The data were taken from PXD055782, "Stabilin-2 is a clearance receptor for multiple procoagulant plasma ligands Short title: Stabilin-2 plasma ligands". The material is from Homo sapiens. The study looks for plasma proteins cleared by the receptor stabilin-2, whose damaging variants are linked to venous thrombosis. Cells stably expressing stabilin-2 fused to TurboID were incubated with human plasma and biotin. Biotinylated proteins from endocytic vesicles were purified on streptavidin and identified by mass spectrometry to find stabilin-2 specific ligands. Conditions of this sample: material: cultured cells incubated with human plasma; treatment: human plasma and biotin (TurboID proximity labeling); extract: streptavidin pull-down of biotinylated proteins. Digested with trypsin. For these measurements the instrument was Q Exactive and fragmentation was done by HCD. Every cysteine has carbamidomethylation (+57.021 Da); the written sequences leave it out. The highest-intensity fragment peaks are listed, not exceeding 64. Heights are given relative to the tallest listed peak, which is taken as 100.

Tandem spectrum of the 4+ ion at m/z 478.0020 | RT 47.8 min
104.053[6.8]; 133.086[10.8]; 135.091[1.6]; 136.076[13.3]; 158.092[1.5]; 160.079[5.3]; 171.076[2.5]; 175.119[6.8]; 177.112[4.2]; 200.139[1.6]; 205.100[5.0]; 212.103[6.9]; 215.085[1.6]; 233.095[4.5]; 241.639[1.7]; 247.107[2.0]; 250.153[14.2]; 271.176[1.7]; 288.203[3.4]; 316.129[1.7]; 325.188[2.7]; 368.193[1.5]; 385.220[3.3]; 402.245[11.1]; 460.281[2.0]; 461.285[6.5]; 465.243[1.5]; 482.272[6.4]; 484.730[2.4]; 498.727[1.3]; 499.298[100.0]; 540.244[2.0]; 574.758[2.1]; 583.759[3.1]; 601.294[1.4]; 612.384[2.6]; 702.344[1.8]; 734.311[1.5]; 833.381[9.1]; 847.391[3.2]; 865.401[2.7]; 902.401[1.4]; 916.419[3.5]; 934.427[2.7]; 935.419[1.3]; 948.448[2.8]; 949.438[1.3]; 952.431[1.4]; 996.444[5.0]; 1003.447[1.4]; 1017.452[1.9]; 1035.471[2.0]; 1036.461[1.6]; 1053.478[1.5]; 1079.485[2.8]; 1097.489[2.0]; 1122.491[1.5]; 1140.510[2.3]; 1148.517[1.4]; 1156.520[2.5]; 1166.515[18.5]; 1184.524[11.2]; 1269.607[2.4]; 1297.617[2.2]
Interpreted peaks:
175.119 y1
288.203 y2
402.245 y3
499.298 y4
250.153 y4^2
612.384 y5
233.095 b2
833.381 b7
996.444 b8
498.727 b8^2
1097.489 b9
1184.524 b10
1297.617 b11
158.092 y1-NH3
271.176 y2-NH3
385.220 y3-NH3
482.272 y4-NH3
241.639 y4-NH3^2
215.085 b2-H2O
1079.485 b9-H2O
540.244 b9-H2O^2
1166.515 b10-H2O
583.759 b10-H2O^2
205.100 a2
1269.607 a11
212.103 int PN
325.188 int IPN
104.053 immonium M
136.076 immonium Y
ID: MTLDRSEYTSLIPNLR
Estimated confidence: 99%
Mods: none
Formula: C82H137N23O27S
Calculated monoisotopic mass: 1907.9775 Da
Mass error: +0.7 ppm
Matched intensity: 74%
Protein: Low-density lipoprotein receptor (LDLR, P01130)
Position in protein: 412-427
Taxon: Homo sapiens
Order not fixed by the main ion series: M1-T2, L3-E7